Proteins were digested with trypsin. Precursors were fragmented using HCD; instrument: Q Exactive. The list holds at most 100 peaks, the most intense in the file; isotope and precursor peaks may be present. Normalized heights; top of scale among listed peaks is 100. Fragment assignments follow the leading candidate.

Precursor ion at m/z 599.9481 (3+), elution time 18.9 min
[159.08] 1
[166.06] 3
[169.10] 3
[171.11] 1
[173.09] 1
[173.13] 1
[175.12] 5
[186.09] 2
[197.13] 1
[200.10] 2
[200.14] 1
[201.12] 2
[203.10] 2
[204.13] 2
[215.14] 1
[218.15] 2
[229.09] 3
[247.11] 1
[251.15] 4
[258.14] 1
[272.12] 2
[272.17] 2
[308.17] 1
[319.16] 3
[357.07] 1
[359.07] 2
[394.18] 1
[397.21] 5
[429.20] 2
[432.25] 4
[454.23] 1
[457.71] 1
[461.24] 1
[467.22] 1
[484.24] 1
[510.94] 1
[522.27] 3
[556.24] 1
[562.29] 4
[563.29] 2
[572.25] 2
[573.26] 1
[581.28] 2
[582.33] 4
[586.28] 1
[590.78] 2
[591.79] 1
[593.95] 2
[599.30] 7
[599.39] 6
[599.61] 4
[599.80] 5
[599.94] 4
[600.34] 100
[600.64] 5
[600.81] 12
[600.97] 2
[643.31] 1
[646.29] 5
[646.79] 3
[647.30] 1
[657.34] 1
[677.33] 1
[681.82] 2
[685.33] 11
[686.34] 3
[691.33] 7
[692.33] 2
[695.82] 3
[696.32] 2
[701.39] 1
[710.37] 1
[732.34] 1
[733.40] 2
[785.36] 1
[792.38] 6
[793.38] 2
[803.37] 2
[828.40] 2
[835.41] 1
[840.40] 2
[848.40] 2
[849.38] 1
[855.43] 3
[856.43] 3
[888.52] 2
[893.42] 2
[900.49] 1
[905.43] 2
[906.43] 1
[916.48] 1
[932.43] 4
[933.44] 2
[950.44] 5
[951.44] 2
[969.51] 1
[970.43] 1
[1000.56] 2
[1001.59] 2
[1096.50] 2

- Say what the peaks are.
  218.15: y2 +AK
461.24: y4 +NE
562.29: y5 +T
691.33: y6 +E
792.38: y7 +T
893.42: y8 +T
950.44: y9 +G
251.15: b2 +IH
308.17: b3 +G
522.27: b5 +VD
685.33: b6 +Y
848.40: b7 +Y
905.43: b8 +G
200.14: y2-H2O
201.12: y2-NH3
932.43: y9-H2O
1096.50: y10-NH3
657.34: a6
593.95: p-H2O^3+
272.12: internal GVD
563.29: y5 iso1
686.34: b6 iso1
692.33: y6 iso1
906.43: b8 iso1
933.44: y9-H2O iso1

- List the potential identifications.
  1. IHGVDYYGTTETNEAK [99%]

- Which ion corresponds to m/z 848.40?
  m/z 848.40 is b7: the first 7 residues (IHGVDYY), charge 1+.